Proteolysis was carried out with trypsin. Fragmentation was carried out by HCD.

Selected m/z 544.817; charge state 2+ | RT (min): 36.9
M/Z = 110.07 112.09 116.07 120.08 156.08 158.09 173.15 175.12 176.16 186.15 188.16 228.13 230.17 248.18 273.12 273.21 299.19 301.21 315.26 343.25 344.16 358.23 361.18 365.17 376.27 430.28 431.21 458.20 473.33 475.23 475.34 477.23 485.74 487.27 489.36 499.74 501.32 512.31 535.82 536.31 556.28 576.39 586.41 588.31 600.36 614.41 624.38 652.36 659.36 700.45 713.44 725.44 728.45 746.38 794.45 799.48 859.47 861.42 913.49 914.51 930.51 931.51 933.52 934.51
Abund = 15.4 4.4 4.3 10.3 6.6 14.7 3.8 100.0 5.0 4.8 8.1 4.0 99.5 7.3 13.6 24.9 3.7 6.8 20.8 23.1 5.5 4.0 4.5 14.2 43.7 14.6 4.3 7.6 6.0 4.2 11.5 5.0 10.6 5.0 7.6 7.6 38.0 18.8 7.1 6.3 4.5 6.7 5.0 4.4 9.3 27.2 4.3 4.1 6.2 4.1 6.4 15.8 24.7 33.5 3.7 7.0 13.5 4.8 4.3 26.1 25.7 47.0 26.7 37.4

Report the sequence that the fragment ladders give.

The precursor ion at m/z 544.817 carries charge 2+, so its neutral mass is 1087.619 Da.

Stepping through the y ions from the C-terminus, beginning from water plus a proton (19.018):
y1 175.12: +156.10 = R
y(n) 361.18: +186.06 = perhaps W, or A + D, or E + G (order unknown)
y(n) 475.23: +114.05 = N
y(n) 588.31: +113.08 = L/I
y(n) 746.38: +158.07 = perhaps A + S, or G + T (order unknown)
From: last y ion; to: whole peptide (MH+); difference: 342.25 = L/I with the terminal +229.16

b series, reading in from the N-terminus, initial value a proton (1.007):
b1 343.25: +342.24 = L/I with the terminal +229.16
b2 430.28: +87.03 = S
b3 501.32: +71.04 = A
b4 614.41: +113.09 = L/I
b5 728.45: +114.04 = N
b6 799.48: +71.03 = A
b7 914.51: +115.03 = D
Last b -> MH+ - H2O (whole peptide): 156.11 = R

matched_peptide = (tmt)-ISALNADR; calculated_mass = 1087.619 Da. The masses do not tell L from I, so that choice is not read from the ladders.

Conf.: 99%
Identified fragments: 112.09 -> immonium R-NH3, 158.09 -> y1-NH3, 175.12 -> y1, 228.13 -> int LN, 230.17 -> intact tag, 273.12 -> y2-NH3, 315.26 -> a1, 343.25 -> b1, 344.16 -> y3-NH3, 361.18 -> y3, 430.28 -> b2, 458.20 -> y4-NH3, 473.33 -> a3, 475.23 -> y4, 501.32 -> b3, 535.82 -> prec-H2O++, 586.41 -> a4, 588.31 -> y5, 614.41 -> b4, 700.45 -> a5, 728.45 -> b5, 746.38 -> y7, 799.48 -> b6, 914.51 -> b7